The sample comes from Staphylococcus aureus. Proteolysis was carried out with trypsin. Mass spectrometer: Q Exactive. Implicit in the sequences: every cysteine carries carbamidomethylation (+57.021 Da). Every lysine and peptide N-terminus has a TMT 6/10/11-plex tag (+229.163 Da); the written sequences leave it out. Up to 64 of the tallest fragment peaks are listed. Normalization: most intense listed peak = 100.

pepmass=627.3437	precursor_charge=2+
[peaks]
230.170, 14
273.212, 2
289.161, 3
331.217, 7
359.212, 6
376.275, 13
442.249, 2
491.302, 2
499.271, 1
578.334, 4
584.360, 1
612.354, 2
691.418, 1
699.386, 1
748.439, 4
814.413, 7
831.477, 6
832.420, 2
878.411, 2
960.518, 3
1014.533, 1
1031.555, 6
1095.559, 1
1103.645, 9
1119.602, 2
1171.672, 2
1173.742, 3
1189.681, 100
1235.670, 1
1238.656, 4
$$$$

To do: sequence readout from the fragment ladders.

The neutral mass calculated from the precursor m/z 627.3437 and charge 2+ is 1252.673 Da.

Series: y; read from: C-terminus; start: water plus a proton (19.018):
y1 376.275: +357.257 = K(+229.16)
y2 491.302: +115.027 = D
y3 578.334: +87.032 = S
y4 691.418: +113.084 = L/I
y5 748.439: +57.021 = G
Gap between the last y ion and the whole peptide (MH+): 505.24 = possibly E + M(+15.99), after taking off the terminal +229.16

The b ions, taken from the N-terminus, build up from a proton (1.007):
b1 359.212: +358.205 = E with the terminal +229.16
b? 878.411: +519.199 = a gap that this step does not resolve
Beyond the last b ion, up to the whole peptide (MH+, less water): 357.26 = K(+229.16)

Given the precursor mass, the b ion at 359.212 and the y ion at 748.439 break bonds that are 147.04 apart: M(+15.99)

Record: peptide EM(+15.99)GLSDK, matched; mass 1252.674 Da, calculated. Caveat: nothing in these steps tells L from I.

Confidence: very strong
What each peak is:
y1 376.28
y2 491.30
y3 578.33
y4 691.42
y5 748.44
b1 359.21
b6 878.41
y6-CH4SO 831.48
b2-CH4SO 442.25
b3-CH4SO 499.27
b4-CH4SO 612.35
b5-CH4SO 699.39
b6-CH4SO 814.41
a1 331.22
whole tag 230.17